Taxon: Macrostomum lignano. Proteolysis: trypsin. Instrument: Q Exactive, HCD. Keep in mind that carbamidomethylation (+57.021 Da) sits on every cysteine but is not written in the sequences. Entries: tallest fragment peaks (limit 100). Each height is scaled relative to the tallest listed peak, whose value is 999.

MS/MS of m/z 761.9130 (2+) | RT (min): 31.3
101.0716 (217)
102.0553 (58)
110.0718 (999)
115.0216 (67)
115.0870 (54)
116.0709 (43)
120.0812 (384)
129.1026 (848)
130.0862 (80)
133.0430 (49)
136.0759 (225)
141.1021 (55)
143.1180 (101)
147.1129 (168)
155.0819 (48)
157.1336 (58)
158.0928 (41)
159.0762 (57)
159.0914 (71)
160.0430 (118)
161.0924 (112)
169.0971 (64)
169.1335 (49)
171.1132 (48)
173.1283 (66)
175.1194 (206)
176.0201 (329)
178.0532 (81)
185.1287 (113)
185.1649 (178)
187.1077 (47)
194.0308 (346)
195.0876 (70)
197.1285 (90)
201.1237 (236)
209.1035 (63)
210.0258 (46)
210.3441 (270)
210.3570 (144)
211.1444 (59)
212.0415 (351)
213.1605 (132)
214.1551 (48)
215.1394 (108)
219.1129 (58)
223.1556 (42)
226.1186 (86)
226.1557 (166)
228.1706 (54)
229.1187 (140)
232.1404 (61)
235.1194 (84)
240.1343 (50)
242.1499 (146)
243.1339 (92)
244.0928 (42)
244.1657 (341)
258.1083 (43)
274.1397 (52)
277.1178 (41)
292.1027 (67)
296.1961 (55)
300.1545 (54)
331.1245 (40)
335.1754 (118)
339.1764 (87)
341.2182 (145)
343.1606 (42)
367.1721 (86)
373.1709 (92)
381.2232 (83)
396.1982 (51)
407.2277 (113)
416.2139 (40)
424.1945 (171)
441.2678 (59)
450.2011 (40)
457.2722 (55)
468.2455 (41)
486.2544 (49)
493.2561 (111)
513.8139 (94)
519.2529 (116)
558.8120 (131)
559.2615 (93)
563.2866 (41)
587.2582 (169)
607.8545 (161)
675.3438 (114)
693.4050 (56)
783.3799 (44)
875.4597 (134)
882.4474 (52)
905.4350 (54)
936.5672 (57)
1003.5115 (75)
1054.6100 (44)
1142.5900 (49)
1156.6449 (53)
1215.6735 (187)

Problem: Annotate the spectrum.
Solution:
110.0718	H immonium
120.0812	F immonium
129.1026	y1-H2O
130.0862	y1-NH3
136.0759	Y immonium
147.1129	y1
159.0762	b2
226.1557	y2-H2O
244.1657	y2
296.1961	int PVV
339.1764	a4
367.1721	b4
381.2232	y3
396.1982	a5
424.1945	b5
559.2615	a6
587.2582	b6
693.4050	int PVVFLH
783.3799	b8
882.4474	b9
936.5672	y8
1142.5900	b11
1156.6449	y10

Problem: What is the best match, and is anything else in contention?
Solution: TGAHGYPVVFLHPK (99%)

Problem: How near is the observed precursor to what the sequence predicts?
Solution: The m/z calculates to 761.9119, so the error is +1.5 ppm.

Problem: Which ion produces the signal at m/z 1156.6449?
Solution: That's y10 at m/z 1156.6449, in other words the last 10 residues (GYPVVFLHPK), charge 1+.

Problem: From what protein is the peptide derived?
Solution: Methylmalonyl-CoA epimerase, mitochondrial (BOX15_Mlig004497g1, A0A267EKD3), residues 154 to 167.